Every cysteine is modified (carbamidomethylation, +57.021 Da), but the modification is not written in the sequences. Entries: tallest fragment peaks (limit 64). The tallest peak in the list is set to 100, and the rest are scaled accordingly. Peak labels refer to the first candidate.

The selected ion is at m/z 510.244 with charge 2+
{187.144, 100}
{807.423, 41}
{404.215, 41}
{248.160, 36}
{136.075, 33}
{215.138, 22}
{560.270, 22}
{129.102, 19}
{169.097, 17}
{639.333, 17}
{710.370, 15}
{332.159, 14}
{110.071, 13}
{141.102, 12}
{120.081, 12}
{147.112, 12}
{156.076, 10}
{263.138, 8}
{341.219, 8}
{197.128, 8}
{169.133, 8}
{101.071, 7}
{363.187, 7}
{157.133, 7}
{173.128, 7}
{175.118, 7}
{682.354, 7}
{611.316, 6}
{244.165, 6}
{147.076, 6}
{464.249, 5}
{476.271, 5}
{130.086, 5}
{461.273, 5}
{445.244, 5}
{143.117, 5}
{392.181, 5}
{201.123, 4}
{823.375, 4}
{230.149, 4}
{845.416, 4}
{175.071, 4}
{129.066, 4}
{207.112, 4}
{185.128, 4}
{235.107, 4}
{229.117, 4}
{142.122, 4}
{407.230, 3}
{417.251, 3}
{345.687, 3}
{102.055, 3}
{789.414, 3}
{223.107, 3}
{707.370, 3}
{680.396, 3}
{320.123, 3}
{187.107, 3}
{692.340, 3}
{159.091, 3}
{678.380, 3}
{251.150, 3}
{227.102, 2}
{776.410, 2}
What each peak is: 147.11 [y1 +K], 407.23 [y3 +PY], 464.25 [y4 +G], 611.32 [y5 +F], 682.35 [y6 +A], 845.42 [y7 +Y], 175.07 [b2 +SS], 129.10 [y1-H2O], 130.09 [y1-NH3], 320.12 [b3-H2O], 147.08 [a2], 120.08 [imm. F], 136.08 [imm. Y]
Peptide: SSYAFGPYK [0.95]
Modifications: none
Elemental formula: C49H66N10O14
Calculated mass: 1018.4760 Da
Intensity explained: 18%
Cleavages seen: 6 of 8
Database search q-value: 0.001
From protein: Bifunctional bis(5'-adenosyl)-triphosphatase/adenylylsulfatase FHIT (FHIT, F4KEV7)
Location: 26-34
Precursor neutral mass: 1018.473 Da
Order not fixed by the main ion series: P7-Y8

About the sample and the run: Sample origin: Arabidopsis thaliana. The sample: material: anthers; time: flower stage 12-15; genotype: QQS overexpression (35S:QQS-Flag); extract: anti-FLAG immunoprecipitation. Digest: trypsin. Setup: LTQ, HCD.